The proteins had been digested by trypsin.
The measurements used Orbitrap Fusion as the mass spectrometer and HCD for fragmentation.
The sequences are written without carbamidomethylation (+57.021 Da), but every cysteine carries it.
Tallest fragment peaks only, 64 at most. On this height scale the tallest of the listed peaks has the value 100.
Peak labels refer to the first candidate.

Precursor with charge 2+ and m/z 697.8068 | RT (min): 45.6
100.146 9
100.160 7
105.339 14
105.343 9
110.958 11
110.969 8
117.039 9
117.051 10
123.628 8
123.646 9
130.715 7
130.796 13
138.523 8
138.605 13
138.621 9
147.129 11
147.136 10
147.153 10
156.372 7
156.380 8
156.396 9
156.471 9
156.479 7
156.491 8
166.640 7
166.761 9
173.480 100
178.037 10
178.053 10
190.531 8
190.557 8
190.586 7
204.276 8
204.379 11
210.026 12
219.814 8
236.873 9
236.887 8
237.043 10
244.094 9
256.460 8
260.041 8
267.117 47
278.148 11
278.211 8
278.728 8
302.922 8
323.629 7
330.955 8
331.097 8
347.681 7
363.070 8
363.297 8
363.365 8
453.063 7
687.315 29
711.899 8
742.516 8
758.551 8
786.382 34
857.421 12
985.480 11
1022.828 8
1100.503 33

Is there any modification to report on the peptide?
No.

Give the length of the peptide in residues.
Peptide length = 11 residues.

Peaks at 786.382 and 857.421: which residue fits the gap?
A gap of 71.039 fits alanine (A), residue mass 71.037.

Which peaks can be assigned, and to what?
687.315 is y5, 786.382 is y6 +V, 857.421 is y7 +A, 985.480 is y8 +Q, 1100.503 is y9 +D, 267.117 is a2

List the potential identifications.
1) MYDQAVEYYGR: near certain, 99%

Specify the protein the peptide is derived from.
TPR domain protein (DVU_0902, Q72DM7), residues 188 to 198.